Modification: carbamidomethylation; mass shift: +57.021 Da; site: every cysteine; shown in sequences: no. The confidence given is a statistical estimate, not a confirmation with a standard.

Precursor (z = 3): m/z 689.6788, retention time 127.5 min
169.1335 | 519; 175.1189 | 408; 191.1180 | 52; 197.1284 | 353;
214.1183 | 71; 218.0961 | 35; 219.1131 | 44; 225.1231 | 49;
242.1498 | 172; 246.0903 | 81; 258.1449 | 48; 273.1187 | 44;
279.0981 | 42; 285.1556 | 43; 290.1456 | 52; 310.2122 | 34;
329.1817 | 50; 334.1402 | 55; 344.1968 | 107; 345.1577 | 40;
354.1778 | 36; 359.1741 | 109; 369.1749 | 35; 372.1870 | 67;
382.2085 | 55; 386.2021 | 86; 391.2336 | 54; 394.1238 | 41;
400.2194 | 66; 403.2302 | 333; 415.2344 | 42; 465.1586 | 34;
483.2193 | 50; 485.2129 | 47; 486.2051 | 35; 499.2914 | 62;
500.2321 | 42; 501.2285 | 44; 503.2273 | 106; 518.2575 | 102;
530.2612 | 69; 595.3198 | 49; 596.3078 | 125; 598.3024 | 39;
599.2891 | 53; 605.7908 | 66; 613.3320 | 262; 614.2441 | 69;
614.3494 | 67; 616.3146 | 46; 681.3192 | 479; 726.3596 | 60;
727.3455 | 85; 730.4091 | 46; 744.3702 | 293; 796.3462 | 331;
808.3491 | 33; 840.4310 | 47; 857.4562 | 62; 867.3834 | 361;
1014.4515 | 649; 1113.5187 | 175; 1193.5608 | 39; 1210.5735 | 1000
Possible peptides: {"IQSAVNMLPVFADYDIDR": "near certain, 99%"}
PTMs: none | Theoretical neutral mass: 2066.0143 Da | Precursor error: +0.1 ppm | Matched intensity: 90% | Backbone bonds with an ion: 16 of 17 | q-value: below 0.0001 | Protein: Co-chaperone DjlA N-terminal domain-containing protein (SPO0452, Q5LW90) | Position in protein: 37-54 | Species: Ruegeria pomeroyi | Precursor neutral mass: 2066.015 Da | Residues whose order the peaks leave open: I1-Q2
Annotation:
internal-PV-28	169.1335
y1	175.1189
internal-FA-28	191.1180
internal-PV	197.1284
internal-VN	214.1183
internal-NM-28	218.0961
internal-FA	219.1131
b2-17	225.1231
b2	242.1498
internal-NM	246.0903
internal-SAV	258.1449
y2-17	273.1187
internal-DY	279.0981
internal-AVN	285.1556
y2	290.1456
internal-LPV	310.2122
b3	329.1817
internal-FAD	334.1402
internal-PVF	344.1968
internal-VNM	345.1577
internal-NML	359.1741
internal-SAVN	372.1870
b4-18	382.2085
y3-17	386.2021
internal-DYD	394.1238
b4	400.2194
y3	403.2302
internal-PVFA	415.2344
internal-ADYD	465.1586
b5	499.2914
y4-17	501.2285
y4	518.2575
internal-PVFAD	530.2612
b6-18	595.3198
b6-17	596.3078
y10^2+	605.7908
b6	613.3320
y5	681.3192
b7-18	726.3596
b7-17	727.3455
b7	744.3702
y6	796.3462
b8-17	840.4310
b8	857.4562
y7	867.3834
y8	1014.4515
y9	1113.5187
y10	1210.5735

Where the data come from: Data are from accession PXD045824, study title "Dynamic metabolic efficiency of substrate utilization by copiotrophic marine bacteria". Species in the dataset: Alteromonas macleodii and Ruegeria pomeroyi DSS-3. Sample details: strain: DSS-3; material: cells; medium: acetate. The peptides result from digestion with trypsin. Spectrometer: Orbitrap Fusion.